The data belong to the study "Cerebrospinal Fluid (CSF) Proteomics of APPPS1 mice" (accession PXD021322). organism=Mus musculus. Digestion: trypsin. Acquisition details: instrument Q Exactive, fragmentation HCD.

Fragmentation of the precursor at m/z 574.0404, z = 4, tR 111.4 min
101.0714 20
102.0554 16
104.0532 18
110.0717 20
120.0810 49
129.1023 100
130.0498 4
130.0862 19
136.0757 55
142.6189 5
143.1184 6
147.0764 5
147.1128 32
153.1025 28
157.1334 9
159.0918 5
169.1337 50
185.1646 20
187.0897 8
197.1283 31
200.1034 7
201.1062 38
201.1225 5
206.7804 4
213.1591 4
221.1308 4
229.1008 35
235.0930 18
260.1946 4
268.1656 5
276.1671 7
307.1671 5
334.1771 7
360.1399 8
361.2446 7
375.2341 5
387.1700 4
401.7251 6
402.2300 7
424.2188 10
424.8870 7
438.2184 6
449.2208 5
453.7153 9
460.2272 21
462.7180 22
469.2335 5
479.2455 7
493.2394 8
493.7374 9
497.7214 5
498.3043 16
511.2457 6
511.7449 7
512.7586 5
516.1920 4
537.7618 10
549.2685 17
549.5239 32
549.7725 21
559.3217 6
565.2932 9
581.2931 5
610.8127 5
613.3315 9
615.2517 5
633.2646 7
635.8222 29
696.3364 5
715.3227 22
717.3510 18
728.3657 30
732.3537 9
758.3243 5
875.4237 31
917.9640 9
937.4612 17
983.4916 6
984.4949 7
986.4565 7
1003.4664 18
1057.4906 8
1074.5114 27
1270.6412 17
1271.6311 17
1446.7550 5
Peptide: VPMMSSVKYPVAQFDDHTLK, 0.99
Theoretical neutral mass: 2292.1283 Da
Mass error: +1.8 ppm
Protein: Plasma protease C1 inhibitor (Serping1, P97290)
Position in protein: 326-345
Protein's organism: Mus musculus
Observed mass: 2292.132 Da
Residues whose order the peaks leave open: P10-V11
Assigned peaks: 129.1023 (y1-H2O); 136.0757 (immonium Y); 169.1337 (a2); 120.0810 (immonium F); 201.1062 (internal-PM-CO); 229.1008 (internal-PM); 147.1128 (y1); 549.5239 (y19^4+i); 875.4237 (y7); 197.1283 (b2); 728.3657 (y6); 635.8222 (y11^2); 1074.5114 (y9); 549.7725 (y19^4+2i); 101.0714 (immonium Q); 110.0717 (immonium H); 130.0862 (y1-NH3); 717.3510 (y12^2); 1003.4664 (y8); 104.0532 (immonium M); 549.2685 (y19^4); 1270.6412 (y11); 498.3043 (y4); 424.2188 (y11^3); 537.7618 (y9^2); 493.7374 (y8-NH3^2); 613.3315 (y5); 917.9640 (y16^2); 732.3537 (b7); 1057.4906 (y9-NH3); 360.1399 (internal-PMM); 493.2394 (y8-H2O^2); 986.4565 (y8-NH3); 633.2646 (b6); 361.2446 (y3); 200.1034 (internal-AQ); 438.2184 (y7^2); 983.4916 (y17^2); 307.1671 (y5^2); 615.2517 (b6-H2O); 268.1656 (internal-PVA); 260.1946 (y2)